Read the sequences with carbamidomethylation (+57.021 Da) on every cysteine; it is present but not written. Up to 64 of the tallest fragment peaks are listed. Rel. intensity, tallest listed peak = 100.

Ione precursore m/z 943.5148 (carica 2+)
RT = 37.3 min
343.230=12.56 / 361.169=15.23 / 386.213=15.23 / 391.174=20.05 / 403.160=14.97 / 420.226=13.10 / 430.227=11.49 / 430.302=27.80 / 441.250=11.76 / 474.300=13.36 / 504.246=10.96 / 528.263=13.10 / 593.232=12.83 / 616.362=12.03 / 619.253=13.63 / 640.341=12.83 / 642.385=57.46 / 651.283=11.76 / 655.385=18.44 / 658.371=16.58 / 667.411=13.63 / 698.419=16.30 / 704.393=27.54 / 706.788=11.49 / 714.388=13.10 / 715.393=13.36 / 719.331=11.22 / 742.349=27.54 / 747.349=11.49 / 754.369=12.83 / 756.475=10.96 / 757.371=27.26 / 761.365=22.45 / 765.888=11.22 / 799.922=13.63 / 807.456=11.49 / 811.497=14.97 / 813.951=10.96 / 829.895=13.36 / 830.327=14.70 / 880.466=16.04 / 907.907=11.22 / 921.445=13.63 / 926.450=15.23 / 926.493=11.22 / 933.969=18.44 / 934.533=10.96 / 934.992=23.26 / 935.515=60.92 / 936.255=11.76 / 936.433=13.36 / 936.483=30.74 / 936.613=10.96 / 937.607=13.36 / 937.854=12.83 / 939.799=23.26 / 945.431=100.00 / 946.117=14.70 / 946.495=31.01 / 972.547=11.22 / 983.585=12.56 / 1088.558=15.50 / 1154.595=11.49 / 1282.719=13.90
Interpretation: RLDTVLIDEQSADGLLK
Assignment confidence: 0.90
Chemical formula: C81H140N22O29
Share of listed intensity explained: 11%
Bond coverage: 5 of 16
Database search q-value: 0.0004
Precursor neutral mass: 1885.015 Da
Ion assignments:
430.302: y4+
757.371: b14++
934.992: p-NH3++
698.419: b6+
811.497: b7+
616.362: y6+

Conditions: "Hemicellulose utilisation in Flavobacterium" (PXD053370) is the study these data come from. Derived from Flavobacterium sp. F52. Digestion was done with trypsin. For these measurements the instrument was Orbitrap Fusion.